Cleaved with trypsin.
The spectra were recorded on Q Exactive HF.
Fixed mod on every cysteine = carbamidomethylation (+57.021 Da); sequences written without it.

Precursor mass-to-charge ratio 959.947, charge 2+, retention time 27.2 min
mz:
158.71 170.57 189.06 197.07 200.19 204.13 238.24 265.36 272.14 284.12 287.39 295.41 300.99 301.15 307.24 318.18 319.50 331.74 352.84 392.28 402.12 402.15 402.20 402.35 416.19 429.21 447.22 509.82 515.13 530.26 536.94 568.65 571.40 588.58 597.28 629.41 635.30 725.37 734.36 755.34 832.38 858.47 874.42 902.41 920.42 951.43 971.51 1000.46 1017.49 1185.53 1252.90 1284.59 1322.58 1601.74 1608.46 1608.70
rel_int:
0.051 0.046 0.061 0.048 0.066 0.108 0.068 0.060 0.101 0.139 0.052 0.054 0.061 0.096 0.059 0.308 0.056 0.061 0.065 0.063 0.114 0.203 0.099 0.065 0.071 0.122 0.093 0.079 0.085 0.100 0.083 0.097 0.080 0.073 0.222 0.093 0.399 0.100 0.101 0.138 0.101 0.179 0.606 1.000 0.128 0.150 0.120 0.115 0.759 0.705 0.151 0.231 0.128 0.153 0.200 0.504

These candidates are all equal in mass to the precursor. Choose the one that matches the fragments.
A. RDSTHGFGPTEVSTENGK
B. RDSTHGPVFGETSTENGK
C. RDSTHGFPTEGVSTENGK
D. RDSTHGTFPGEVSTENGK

(D)
Ion matches (b and y): 10 for A, 8 for B, 11 for C and 13 for D.

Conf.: secure, 99%
Assigned peaks: 902.41 (b(8)) | 1017.49 (y(10)) | 1185.53 (b(11)) | 874.42 (a(8)) | 635.30 (y(6)) | 318.18 (y(3)) | 1284.59 (b(12)) | 597.28 (b(5)) | 951.43 (parent-NH3^2+) | 284.12 (internal-PGE) | 755.34 (b(7)) | 920.42 (y(9)) | 429.21 (y(4)-H2O) | 1000.46 (y(10)-NH3) | 204.13 (y(2)) | 272.14 (b(2)) | 734.36 (y(7)) | 530.26 (y(5)-H2O) | 301.15 (y(3)-NH3) | 447.22 (y(4))